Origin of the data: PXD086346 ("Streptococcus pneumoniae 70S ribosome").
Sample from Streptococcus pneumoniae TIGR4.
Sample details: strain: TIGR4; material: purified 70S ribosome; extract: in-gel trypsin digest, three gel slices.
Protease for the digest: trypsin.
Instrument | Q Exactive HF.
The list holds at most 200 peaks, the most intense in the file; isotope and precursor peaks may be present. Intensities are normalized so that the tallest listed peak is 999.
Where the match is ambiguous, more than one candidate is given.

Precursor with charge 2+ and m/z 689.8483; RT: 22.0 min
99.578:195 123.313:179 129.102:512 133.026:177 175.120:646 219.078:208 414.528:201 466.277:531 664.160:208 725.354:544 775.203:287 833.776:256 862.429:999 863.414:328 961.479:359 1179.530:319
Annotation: 175.120 [y1 +R] | 466.277 [y3 +YK] | 725.354 [y6 +SGD] | 862.429 [y7 +H] | 961.479 [y8 +V] | 219.078 [internal SM]
Proposed peptide: KASMVHSGDYKR, very likely, 90%
Modifications: none; Molecular formula: C58H95N19O18S; Intensity explained: 55%